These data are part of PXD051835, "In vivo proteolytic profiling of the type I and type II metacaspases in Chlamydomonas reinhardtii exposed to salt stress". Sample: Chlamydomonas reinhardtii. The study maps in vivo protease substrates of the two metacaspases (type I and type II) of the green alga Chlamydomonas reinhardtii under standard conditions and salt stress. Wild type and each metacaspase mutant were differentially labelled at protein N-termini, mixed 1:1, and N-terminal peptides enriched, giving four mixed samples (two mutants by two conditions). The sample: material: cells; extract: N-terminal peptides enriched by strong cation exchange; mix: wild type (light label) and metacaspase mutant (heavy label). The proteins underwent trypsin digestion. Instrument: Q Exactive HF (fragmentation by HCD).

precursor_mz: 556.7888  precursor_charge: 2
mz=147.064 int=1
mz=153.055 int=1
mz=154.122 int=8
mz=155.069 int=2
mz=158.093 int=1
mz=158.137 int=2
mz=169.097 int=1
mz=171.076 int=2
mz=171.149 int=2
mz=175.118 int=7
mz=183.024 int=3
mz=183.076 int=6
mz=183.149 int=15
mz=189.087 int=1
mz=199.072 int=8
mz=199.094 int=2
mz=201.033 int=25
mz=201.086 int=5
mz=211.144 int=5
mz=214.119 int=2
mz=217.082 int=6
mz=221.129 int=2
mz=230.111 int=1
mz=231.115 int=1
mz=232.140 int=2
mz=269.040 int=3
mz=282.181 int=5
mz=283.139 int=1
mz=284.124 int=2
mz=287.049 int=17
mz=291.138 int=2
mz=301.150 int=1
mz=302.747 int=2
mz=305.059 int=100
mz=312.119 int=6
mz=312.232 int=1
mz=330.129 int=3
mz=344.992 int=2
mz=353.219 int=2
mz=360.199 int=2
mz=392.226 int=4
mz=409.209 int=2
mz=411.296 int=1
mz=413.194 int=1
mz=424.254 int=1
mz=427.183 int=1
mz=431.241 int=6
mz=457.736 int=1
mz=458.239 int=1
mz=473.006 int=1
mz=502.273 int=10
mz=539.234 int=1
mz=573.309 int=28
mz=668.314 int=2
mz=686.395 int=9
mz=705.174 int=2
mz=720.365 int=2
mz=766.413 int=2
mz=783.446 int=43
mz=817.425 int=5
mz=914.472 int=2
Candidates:
1. (+42.01)-ASEPIAAAQGR (almost certain, 99%)
Mods: acetylation on the N-terminus; Theoretical neutral mass: 1111.5622 Da; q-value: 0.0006; From protein: Acyl-CoA oxidase (CHLRE_16g695100v5, A0A2K3CS90)
Peak identities:
| m/z | ion |
|---|---|
| 175.12 | y1 |
| 232.14 | y2 |
| 360.20 | y3 |
| 502.27 | y5 |
| 573.31 | y6 |
| 686.40 | y7 |
| 783.45 | y8 |
| 392.23 | y8(2+) |
| 201.09 | b2 |
| 330.13 | b3 |
| 427.18 | b4 |
| 158.09 | y1-17 |
| 766.41 | y8-17 |
| 183.08 | b2-18 |
| 312.12 | b3-18 |
| 214.12 | int. AAA |
| 282.18 | int. PIA |
| 353.22 | int. PIAA |
| 424.25 | int. PIAAA |